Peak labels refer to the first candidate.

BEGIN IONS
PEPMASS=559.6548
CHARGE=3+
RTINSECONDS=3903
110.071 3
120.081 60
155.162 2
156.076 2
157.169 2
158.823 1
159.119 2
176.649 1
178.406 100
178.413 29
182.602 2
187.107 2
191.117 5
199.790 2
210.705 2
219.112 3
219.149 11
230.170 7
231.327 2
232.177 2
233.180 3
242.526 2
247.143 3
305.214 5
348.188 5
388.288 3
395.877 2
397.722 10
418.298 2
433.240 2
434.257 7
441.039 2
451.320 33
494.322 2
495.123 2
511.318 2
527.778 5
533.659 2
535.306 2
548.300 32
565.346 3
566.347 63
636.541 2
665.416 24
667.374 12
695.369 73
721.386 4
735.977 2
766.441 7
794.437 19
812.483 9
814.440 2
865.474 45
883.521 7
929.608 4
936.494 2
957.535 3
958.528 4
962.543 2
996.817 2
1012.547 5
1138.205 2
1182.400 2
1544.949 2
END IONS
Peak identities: y1 +K(tmtpro) at 451.32 | y2 +D at 566.35 | y3 +V at 665.42 | y4 +F at 812.48 | y5 +A at 883.52 | b1 +(tmtpro)-E at 434.26 | b2 +N at 548.30 | b3 +F at 695.37 | b4 +V at 794.44 | b5 +A at 865.47 | b6 +F at 1012.55 | a3 at 667.37 | a4 at 766.44 | internal AF-CO at 191.12 | internal AF at 219.11 | internal FV-CO at 219.15 | internal FV at 247.14 | imm F at 120.08 | whole tag at 305.21
Candidates:
1. (tmtpro)-ENFVAFVDK(tmtpro), 0.99
Mods: a TMTpro tag on the N-terminus and a TMTpro tag on K9; Share of listed intensity explained: 64%; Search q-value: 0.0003; Source protein: Albumin (ALB, P02769); Location: 572-580; Taxon: Bos taurus

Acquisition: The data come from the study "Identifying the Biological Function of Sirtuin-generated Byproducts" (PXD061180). Sample species: Homo sapiens. Experimental condition: strain: HCT116; material: cell lysate; extract: soluble fraction after 48-58 °C heat gradient; multiplexed treatments: water control, O-acetyl-ADP-ribose, ADP-ribose, nicotinamide, NAD, AMP (1 mM each). Protease used: trypsin. The instrument was Orbitrap Fusion Lumos, and the fragmentation method was HCD.